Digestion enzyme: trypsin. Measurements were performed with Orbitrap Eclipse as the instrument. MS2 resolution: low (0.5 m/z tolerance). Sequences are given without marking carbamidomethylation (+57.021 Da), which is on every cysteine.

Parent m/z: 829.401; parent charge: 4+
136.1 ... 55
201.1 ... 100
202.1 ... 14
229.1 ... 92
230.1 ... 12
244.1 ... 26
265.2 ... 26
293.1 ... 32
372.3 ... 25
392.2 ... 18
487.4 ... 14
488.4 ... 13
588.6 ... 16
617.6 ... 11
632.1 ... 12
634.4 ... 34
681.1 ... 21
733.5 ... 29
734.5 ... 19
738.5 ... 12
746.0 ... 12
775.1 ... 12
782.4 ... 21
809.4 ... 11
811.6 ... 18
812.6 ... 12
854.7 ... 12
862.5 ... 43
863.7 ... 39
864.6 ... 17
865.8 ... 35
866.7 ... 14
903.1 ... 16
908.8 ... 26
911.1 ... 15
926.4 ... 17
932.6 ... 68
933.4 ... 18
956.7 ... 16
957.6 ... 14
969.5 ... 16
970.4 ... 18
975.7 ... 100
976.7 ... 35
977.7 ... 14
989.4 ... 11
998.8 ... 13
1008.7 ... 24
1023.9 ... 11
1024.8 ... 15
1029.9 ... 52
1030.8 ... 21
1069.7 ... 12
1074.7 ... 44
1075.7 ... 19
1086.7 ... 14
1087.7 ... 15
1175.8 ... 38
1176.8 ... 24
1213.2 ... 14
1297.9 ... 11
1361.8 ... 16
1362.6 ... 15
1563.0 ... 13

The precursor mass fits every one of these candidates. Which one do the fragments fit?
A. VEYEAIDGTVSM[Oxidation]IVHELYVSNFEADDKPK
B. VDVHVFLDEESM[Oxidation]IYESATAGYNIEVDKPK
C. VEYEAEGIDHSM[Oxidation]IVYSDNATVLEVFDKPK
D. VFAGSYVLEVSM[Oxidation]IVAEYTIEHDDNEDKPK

Choice C, VEYEAEGIDHSM[Oxidation]IVYSDNATVLEVFDKPK.

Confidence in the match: 0.99
Identified fragments: y8 975.7 | a2 201.1 | b2 229.1 | y25^3 932.6 | immonium Y 136.1 | y27^3 1029.9 | y9 1074.7 | y7 862.5 | y10 1175.8 | y23^3 865.8 | y8 isotope 976.7 | y5 634.4 | y6 733.5 | y24^3 908.8 | y2 244.1 | y3 372.3 | y10 isotope 1176.8 | y14^2 782.4 | y12^2 681.1 | y9 isotope 1075.7 | b3 392.2 | y10^2 588.6 | b27^3 1024.8 | y4 487.4 | y19^2 1086.7 | y14 1563.0 | y13^2 738.5 | b13^2 746.0 | y23^2 1297.9